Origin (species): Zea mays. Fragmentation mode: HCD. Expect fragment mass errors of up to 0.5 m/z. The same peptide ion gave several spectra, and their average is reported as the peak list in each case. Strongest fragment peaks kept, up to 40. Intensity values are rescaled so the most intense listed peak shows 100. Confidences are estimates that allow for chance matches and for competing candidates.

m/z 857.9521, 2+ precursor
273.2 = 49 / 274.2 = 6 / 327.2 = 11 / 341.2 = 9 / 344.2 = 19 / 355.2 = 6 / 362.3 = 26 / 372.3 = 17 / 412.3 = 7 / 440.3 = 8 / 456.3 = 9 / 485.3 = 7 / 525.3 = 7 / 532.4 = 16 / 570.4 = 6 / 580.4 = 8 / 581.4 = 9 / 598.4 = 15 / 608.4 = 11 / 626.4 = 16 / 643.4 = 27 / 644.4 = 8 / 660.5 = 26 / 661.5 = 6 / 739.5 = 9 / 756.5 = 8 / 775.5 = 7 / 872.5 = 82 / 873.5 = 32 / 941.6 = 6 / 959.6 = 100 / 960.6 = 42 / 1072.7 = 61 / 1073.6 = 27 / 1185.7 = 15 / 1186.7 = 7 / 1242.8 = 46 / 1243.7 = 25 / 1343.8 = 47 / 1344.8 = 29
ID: TGNVTGLLSPDQGISGAK, confident, 99%
Elemental formula: C72H123N21O27
Fragment assignments: y10 = 959.6 | y9 = 872.5 | y11 = 1072.7 | b3 = 273.2 | y14 = 1343.8 | y13 = 1242.8 | y10 13C = 960.6 | y9 13C = 873.5 | y14 13C = 1344.8 | y11 13C = 1073.6 | b7 = 643.4 | y4 = 362.3 | y7 = 660.5 | y13 13C = 1243.7 | a4 or y4-H2O = 344.2 | b4 = 372.3 | b7-NH3 = 626.4 | y6 = 532.4 | y12 = 1185.7 | b8-NH3 = 739.5 | b5-NH3 = 456.3 | b7 13C = 644.4 | b8 = 756.5 | y8 = 775.5 | y12 13C = 1186.7 | b4-NH3 = 355.2 | y10-H2O = 941.6 | y7 13C = 661.5